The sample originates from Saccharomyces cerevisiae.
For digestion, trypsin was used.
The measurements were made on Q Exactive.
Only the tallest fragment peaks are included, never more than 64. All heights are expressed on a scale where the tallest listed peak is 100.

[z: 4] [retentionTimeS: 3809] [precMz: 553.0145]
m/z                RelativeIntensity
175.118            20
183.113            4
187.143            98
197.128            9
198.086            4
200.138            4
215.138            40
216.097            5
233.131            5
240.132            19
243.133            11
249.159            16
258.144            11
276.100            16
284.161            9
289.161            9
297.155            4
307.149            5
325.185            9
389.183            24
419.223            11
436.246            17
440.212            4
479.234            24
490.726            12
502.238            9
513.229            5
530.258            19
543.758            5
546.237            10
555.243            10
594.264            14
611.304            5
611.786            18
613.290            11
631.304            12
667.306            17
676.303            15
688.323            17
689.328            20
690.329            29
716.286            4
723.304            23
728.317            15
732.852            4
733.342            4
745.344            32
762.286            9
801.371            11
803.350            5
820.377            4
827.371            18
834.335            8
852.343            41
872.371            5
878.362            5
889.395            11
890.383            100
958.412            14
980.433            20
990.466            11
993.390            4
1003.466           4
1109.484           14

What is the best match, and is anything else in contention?
KGESQTNIEIEKEEDW(kyn)NR
Assignment confidence: 0.90
Other contenders: n/a

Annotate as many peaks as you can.
y1 (175.12) | y2 (289.16) | b3-18 (297.16) | b6-18^2 (307.15) | y3 (479.23) | y7^2 (490.73) | b5-17 (513.23) | b5 (530.26) | y8-18^2 (546.24) | y8^2 (555.24) | y4 (594.26) | y9^2 (611.79) | b6-18 (613.29) | b6 (631.30) | y10-18^2 (667.31) | y10^2 (676.30) | y5 (723.30) | b7-17 (728.32) | y11^2 (732.85) | b7 (745.34) | y6-18 (834.34) | y6 (852.34) | y7 (980.43) | y16-18^2 (1003.47) | y8 (1109.48)

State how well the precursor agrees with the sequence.
That is an error of -0.3 ppm, since the calculated m/z is 553.0146.